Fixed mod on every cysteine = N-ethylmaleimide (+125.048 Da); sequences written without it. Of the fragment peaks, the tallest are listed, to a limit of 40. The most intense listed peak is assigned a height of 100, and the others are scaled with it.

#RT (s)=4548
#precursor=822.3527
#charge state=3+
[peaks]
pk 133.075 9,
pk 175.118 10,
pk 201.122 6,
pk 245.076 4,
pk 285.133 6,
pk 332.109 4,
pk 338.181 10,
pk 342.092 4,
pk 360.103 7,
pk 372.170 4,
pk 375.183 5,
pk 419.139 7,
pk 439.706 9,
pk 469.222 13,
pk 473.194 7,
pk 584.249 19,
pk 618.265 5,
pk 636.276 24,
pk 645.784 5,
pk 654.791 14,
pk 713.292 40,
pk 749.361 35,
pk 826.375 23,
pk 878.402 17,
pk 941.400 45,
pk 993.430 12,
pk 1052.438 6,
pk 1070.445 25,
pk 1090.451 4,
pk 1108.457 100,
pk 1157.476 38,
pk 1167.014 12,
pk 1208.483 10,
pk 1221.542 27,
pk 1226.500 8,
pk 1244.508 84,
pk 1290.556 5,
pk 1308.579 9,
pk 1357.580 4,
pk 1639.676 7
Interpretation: HFSTYLEDDISSEDIEDMYR
Probability: 0.99
Modifications: none
Share of listed intensity explained: 95%
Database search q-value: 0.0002
Precursor neutral mass: 2464.036 Da
Order taken from the database: H1-F2, T4-Y5
Ion assignments: y1 175.118 | internal-IS 201.122 | internal-ED 245.076 | b2 285.133 | internal-SED 332.109 | y2 338.181 | internal-EDD-H2O 342.092 | internal-EDD 360.103 | b3 372.170 | b6^2 375.183 | internal-SSED 419.139 | b7^2 439.706 | y3 469.222 | y4 584.249 | b5-H2O 618.265 | b5 636.276 | b11-H2O^2 645.784 | b11^2 654.791 | y5 713.292 | b6 749.361 | y6 826.375 | b7 878.402 | y7 941.400 | b8 993.430 | y8-H2O 1052.438 | y8 1070.445 | b9-H2O 1090.451 | b9 1108.457 | y9 1157.476 | b10 1221.542 | y10-H2O 1226.500 | y10 1244.508 | b11-H2O 1290.556 | b11 1308.579 | y11 1357.580 | b14 1639.676

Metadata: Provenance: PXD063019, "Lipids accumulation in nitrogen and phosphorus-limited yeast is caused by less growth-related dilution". The study covers Yarrowia lipolytica and Rhodotorula toruloides. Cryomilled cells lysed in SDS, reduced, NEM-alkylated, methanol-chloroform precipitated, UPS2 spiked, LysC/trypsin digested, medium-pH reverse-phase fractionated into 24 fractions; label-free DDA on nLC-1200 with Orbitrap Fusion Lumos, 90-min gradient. Experimental condition: strain: IFO0880; material: cells; method: label-free data-dependent acquisition, Orbitrap Fusion Lumos. The proteins had been digested by trypsin. Peptides were fragmented with HCD.